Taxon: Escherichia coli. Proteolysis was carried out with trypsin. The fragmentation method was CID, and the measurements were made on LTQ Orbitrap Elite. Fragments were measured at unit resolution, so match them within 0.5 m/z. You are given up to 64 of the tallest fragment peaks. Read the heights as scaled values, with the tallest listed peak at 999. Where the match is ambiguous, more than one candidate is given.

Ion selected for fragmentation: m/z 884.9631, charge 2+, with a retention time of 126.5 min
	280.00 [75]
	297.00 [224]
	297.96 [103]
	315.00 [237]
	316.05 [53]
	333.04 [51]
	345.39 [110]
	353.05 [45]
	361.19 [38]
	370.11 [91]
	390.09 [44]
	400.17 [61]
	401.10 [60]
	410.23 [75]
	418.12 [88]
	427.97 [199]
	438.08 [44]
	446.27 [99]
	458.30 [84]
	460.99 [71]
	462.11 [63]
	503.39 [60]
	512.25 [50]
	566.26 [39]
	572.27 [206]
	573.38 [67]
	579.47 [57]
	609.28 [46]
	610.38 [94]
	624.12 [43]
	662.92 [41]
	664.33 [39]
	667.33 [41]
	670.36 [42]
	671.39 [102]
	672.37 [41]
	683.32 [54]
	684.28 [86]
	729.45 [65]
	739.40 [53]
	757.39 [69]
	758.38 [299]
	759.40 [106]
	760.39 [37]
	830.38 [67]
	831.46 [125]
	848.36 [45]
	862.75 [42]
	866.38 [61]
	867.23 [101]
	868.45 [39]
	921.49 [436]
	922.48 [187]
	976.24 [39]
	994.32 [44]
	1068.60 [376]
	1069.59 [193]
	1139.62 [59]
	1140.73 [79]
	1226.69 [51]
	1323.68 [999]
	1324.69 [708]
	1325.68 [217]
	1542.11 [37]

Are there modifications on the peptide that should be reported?
Nope.

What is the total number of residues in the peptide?
The peptide has 16 residues.

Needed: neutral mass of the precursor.
1767.912 Da, i.e. (m/z − 1.00728) × 2.

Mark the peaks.
y12 1323.68, y12 iso1 1324.69, y8 921.49, y9 1068.60, y7 758.38, b3 315.00, b3-18 297.00, y5 572.27, y9 iso1 1069.59, y8 iso1 922.48, b8-17 831.46, y3 345.39, y7 iso1 759.40, y6 671.39, b4 446.27, a4 418.12, b7-17 684.28, y4 458.30, y5 iso1 573.38, b8-18 830.38, y10 1139.62, b7-18 683.32, y11 1226.69, b8 848.36, b9-17 994.32, y6 iso1 672.37

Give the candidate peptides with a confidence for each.
1) LNSMPSAFYSVNLVAR - 0.99

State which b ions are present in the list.
b3, b4 and b8.